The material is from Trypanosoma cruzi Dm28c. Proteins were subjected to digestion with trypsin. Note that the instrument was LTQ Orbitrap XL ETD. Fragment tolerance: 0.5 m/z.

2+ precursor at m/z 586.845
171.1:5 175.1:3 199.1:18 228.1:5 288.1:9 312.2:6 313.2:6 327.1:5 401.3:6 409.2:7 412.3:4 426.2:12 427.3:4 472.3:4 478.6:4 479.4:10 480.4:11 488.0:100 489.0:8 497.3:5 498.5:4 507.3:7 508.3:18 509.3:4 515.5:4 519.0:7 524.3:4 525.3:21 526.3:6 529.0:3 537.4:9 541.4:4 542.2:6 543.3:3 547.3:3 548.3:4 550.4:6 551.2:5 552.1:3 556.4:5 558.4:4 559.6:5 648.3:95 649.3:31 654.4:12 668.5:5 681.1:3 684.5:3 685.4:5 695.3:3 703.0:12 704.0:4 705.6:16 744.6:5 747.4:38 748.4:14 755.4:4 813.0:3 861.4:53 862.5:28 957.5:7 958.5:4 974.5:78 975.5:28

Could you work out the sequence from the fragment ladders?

Taking the precursor at m/z 586.845 with its charge of 2+, we get a neutral mass of 1171.675 Da.

y series | from C-terminus | start H2O + H+ (19.018):
y1 175.1: +156.1 = R
y2 288.1: +113.0 = L/I
y3 401.3: +113.2 = L/I
y5 648.3: +247.0 = a mass that would fit C(+57.02) + S
y6 747.4: +99.1 = V
y7 861.4: +114.0 = N
y8 974.5: +113.1 = L/I
The last y ion falls 198.2 short of MH+, which corresponds to a mass that would fit P + T, or V + V

b series from the N-terminal end, starting value H+ (1.007):
b2 199.1: +198.1 = a mass that would fit P + T, or V + V
b3 312.2: +113.1 = L/I
b4 426.2: +114.0 = N
b5 525.3: +99.1 = V
b6 685.4: +160.1 = C(+57.02)

Between the cleavages of b 685.4 and y 401.3, by the precursor mass: 87.0 = S

Combined: [198.1]LNVC(+57.02)SLLR. These steps give only the mass of each gap. I and L are not distinguished.

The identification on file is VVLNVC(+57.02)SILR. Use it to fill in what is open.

VV weighs 198.137, for the gap of 198.1.
Its calculated mass is 1171.675 Da, and the precursor gives 1171.675.

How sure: very high, 99%
Peak assignments:
ion	m/z
a2	171.1
y1	175.1
b2	199.1
y2	288.1
b3	312.2
y3	401.3
b4-NH3	409.2
b4	426.2
b4 13C	427.3
y8^2	488.0
a5	497.3
b5-H2O	507.3
b5-NH3	508.3
b5-NH3 13C	509.3
b5	525.3
b5 13C	526.3
y9^2	537.4
y5	648.3
y5 13C	649.3
b6	685.4
y6	747.4
y6 13C	748.4
y7	861.4
y7 13C	862.5
y8-NH3	957.5
y8-NH3 13C	958.5
y8	974.5
y8 13C	975.5